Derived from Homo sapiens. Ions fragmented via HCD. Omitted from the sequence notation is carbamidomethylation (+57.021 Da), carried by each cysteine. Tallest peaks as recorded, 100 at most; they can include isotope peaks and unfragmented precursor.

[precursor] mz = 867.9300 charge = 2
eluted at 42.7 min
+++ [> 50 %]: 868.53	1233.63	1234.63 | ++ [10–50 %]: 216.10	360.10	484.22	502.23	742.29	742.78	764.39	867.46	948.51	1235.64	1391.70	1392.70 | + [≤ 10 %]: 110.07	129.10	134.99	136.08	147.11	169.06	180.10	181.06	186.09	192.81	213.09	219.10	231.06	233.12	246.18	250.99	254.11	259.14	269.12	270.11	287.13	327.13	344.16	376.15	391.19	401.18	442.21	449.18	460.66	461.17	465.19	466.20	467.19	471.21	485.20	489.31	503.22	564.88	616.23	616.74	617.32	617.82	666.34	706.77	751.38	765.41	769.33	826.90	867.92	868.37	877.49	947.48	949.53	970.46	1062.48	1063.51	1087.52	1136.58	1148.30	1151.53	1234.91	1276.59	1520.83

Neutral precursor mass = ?
1733.845 Da, from (m/z − 1.00728) × 2.

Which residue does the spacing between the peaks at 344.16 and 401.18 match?
The observed gap, 57.02, agrees with the residue mass of glycine (G), 57.02.

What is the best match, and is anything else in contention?
SQQGTPGMALGSMGSVVK
Assignment confidence: confident, 99%
Next best: none

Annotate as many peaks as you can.
129.10: y1-H2O, 147.11: y1, 186.09: int QG, 216.10: b2, 246.18: y2, 269.12: int QGT-H2O, 287.13: int QGT, 327.13: b3-NH3, 344.16: b3, 401.18: b4, 484.22: b5-H2O, 485.20: b5-NH3, 489.31: y5, 502.23: b5, 617.32: y13++, 617.82: y13++ iso1, 751.38: y16-H2O++, 764.39: y8, 769.33: b8-H2O, 877.49: y9, 948.51: y10, 1136.58: y12, 1233.63: y13, 1234.63: y13 iso1, 1235.64: y13 iso2, 1391.70: y15, 1392.70: y15 iso1

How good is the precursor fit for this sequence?
The expected m/z is 867.9293, making the error +0.8 ppm.